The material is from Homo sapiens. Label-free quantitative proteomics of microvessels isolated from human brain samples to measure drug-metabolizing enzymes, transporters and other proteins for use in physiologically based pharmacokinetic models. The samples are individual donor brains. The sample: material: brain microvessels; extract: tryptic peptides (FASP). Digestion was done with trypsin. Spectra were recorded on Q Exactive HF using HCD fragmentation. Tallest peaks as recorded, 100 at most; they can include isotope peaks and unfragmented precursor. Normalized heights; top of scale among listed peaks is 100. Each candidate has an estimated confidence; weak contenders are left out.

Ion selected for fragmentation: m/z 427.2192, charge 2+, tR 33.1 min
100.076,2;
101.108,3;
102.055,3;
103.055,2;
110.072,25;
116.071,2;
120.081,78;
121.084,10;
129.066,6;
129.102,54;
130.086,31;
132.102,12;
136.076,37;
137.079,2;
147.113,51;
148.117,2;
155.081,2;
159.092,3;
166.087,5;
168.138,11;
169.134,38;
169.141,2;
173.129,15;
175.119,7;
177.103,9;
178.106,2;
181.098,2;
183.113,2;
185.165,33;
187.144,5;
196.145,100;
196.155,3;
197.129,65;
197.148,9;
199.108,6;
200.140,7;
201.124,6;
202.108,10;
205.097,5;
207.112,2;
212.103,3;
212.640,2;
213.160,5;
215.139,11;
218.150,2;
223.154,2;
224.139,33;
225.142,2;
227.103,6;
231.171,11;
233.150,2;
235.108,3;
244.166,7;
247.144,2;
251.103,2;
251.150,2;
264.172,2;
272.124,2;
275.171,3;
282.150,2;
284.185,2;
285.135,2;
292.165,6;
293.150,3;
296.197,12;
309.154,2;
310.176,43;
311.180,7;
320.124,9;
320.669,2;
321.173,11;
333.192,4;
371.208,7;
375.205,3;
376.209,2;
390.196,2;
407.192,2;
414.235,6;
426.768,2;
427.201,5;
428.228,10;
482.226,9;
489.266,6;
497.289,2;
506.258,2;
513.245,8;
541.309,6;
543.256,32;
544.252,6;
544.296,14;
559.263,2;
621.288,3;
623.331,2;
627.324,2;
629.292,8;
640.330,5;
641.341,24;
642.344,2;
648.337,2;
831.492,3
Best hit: no peptide assigned
Precursor neutral mass: 852.424 Da